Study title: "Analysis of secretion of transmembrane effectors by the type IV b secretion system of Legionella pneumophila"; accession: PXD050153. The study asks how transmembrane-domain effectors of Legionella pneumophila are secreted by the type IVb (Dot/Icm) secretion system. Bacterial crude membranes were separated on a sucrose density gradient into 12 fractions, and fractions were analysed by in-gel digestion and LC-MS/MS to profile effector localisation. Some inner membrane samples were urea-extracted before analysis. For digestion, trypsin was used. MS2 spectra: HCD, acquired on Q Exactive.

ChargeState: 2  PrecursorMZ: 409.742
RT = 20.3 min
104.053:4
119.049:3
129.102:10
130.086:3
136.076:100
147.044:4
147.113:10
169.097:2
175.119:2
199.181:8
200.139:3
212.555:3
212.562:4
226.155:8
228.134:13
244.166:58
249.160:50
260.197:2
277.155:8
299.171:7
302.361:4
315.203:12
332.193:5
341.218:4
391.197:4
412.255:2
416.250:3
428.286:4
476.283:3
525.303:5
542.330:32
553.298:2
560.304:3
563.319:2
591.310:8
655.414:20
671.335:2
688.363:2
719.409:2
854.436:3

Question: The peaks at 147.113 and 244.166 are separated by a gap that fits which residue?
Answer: Here the gap is 97.053, a match for proline (P) with its residue mass of 97.053.

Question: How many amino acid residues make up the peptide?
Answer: It contains 7 residues.

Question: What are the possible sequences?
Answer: YLNLAPK
ID confidence: 99%
Next best: -

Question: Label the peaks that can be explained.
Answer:
- y1 +K, 147.11
- y2 +P, 244.17
- y3 +A, 315.20
- y4 +L, 428.29
- y5 +N, 542.33
- y6 +L, 655.41
- b2 +YL, 277.16
- b3 +N, 391.20
- y1-H2O, 129.10
- y1-NH3, 130.09
- y2-H2O, 226.16
- y5-NH3, 525.30
- a2, 249.16
- AP internal, 169.10
- LN-CO internal, 200.14
- LN internal, 228.13
- NLA internal, 299.17
- LNL internal, 341.22
- LNLA internal, 412.26
- imm Y, 136.08

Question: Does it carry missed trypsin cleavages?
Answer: No site was missed.

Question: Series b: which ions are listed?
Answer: b2 and b3.

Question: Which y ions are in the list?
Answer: y1, y2, y3, y4, y5 and y6.